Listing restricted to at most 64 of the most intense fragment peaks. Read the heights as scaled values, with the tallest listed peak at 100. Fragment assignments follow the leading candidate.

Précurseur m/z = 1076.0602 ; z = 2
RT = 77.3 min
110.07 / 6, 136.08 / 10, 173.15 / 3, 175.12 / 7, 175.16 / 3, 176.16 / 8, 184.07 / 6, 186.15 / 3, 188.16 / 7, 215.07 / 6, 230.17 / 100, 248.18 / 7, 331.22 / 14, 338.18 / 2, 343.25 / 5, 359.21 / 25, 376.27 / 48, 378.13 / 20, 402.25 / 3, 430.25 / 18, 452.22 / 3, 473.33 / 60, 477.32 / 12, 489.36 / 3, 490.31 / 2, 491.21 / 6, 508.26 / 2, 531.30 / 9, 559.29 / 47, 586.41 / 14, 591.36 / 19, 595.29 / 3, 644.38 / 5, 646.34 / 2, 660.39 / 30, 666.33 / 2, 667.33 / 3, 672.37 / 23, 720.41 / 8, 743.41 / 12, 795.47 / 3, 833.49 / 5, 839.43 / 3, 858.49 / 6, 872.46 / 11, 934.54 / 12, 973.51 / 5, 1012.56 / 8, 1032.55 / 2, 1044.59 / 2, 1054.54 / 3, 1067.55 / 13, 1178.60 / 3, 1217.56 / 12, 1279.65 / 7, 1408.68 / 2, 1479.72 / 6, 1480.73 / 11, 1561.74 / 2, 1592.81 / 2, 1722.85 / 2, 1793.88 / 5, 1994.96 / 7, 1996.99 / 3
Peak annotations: 230.17 is tag ion; 331.22 is a1; 359.21 is b1; 376.27 is y1; 402.25 is a2; 430.25 is b2; 477.32 is y2; 531.30 is a3; 559.29 is b3; 591.36 is y3; 644.38 is a4; 672.37 is b4; 720.41 is y4; 743.41 is b5; 833.49 is y5; 872.46 is b6; 934.54 is y6; 973.51 is b7; 1032.55 is y7-NH3; 1067.55 is parent-NH3 2+; 1178.60 is y8; 1217.56 is b9; 1279.65 is y9; 1408.68 is y10; 1479.72 is y11; 1480.73 is y11 iso1; 1592.81 is y12
Call: [TMT6plex]-EAEIAETEN[Deamidated]TLENTK[TMT6plex] (99%)
PTMs: a TMT 6/10/11-plex tag on the N-terminus, deamidation on N9 and a TMT 6/10/11-plex tag on K15; Calculated mass: 2150.0996 Da; Share of listed intensity explained: 62%; Backbone bonds with an ion: 13 of 14; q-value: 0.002; Measured neutral mass: 2150.106 Da; Order taken from the database: E8-N9

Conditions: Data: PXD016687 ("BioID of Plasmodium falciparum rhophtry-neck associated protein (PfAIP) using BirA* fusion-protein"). Sample source (organism): Plasmodium falciparum. The study characterises the rhoptry protein ARO and its interacting protein AIP in Plasmodium falciparum and their role in red blood cell invasion. Proximity biotinylation (DiQ-BioID) was used: parasites expressing PfAIP-2xFKBP-GFP and a mCherry-FRB-BirA* ligase were split into rapalog-treated and untreated cultures, biotinylated proteins were enriched and compared by TMT labelling. Recorded for this sample: material: schizont-infected erythrocytes; genotype: PfAIP-2xFKBP-GFP with mCherry-FRB-BirA* ligase; extract: streptavidin enrichment of biotinylated proteins; method: TMT labelling, nanoLC-MS/MS Q Exactive Plus, positive DDA; mixed samples: rapalog-treated and untreated. Proteolysis was carried out with trypsin.